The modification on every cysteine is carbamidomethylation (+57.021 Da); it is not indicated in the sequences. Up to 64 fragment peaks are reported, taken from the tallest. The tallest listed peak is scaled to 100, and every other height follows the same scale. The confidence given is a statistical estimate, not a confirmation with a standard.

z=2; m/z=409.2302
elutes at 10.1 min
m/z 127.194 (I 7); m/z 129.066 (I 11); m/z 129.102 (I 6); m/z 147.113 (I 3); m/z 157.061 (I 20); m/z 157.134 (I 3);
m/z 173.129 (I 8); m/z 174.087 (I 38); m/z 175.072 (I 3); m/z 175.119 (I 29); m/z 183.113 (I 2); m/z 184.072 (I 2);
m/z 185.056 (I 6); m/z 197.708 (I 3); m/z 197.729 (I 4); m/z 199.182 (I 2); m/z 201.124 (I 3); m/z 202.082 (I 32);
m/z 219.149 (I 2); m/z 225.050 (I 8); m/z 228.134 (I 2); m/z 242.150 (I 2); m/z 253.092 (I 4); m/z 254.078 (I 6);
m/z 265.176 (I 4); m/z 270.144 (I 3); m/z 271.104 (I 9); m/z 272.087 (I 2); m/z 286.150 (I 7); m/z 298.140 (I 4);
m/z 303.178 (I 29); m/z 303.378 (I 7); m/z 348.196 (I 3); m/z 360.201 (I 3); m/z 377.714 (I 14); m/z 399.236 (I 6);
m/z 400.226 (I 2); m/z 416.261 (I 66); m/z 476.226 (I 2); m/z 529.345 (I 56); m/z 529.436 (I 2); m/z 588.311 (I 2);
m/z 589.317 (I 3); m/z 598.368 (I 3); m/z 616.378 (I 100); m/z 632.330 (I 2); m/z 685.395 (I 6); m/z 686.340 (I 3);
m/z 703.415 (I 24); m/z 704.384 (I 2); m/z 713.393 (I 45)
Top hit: NSSLLQR
Est. probability: 0.99
Next best: none in contention
Modified residues: none | Formula: C33H60N12O12 | Mass error: +0.6 ppm | Cleavages seen: 6 of 6 | Observed mass: 816.446 Da | Residues the ladder does not order: none
Fragment matches: y1 175.12 | y2 303.18 | y3 416.26 | y4 529.35 | y4++ 265.18 | y5 616.38 | y6 703.42 | b2 202.08 | y2-NH3 286.15 | y3-NH3 399.24 | y5-H2O 598.37 | y6-H2O 685.40 | b2-H2O 184.07 | b2-NH3 185.06 | b3-H2O 271.10 | b3-NH3 272.09 | a2 174.09 | parent-H2O++ 400.23 | int SS-H2O 157.06 | int SL-CO 173.13 | int SS 175.07 | int SL-H2O 183.11 | int SL 201.12 | int LQ 242.15

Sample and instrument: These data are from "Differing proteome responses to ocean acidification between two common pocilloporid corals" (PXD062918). Sample species: Stylophora pistillata. Cleavage enzyme: trypsin. Method used for fragmentation: HCD.